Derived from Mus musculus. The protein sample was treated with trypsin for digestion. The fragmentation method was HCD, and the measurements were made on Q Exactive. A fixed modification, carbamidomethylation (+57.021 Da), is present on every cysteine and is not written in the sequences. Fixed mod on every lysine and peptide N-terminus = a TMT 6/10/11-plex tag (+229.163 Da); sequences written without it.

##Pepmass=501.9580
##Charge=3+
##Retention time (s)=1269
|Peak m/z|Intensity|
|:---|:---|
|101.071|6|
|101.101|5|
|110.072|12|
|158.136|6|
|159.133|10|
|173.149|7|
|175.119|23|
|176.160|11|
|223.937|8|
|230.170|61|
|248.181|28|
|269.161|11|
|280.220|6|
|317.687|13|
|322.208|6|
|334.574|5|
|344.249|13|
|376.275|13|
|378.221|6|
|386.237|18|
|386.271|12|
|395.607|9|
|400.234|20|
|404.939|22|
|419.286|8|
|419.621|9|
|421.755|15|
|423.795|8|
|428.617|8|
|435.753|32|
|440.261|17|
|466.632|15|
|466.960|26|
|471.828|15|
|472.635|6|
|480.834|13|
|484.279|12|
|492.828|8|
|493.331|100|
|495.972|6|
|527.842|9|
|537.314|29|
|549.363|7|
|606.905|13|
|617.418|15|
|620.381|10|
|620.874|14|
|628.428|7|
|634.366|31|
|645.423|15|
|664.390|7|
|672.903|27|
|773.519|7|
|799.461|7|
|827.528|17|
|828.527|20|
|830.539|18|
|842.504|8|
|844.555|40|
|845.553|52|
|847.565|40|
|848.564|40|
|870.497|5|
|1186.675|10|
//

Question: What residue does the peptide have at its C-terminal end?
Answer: R (arginine).

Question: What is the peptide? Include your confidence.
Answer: RSPTQAPPPPAR
How sure: very high, 99%
Close rivals: none found

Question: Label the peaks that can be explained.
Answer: 175.119: y1 +R, 440.261: y4 +PPA, 537.314: y5 +P, 269.161: y5²⁺, 634.366: y6 +P, 317.687: y6²⁺, 386.271: b1 +R, 799.461: b5, 400.234: b5²⁺, 870.497: b6 +A, 435.753: b6²⁺, 484.279: b7²⁺ +P, 842.504: a6, 101.071: imm(Q), 230.170: cleaved tag

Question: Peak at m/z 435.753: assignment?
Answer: m/z 435.753 is labelled b6²⁺, which refers to the first 6 residues (RSPTQA), charge 2+.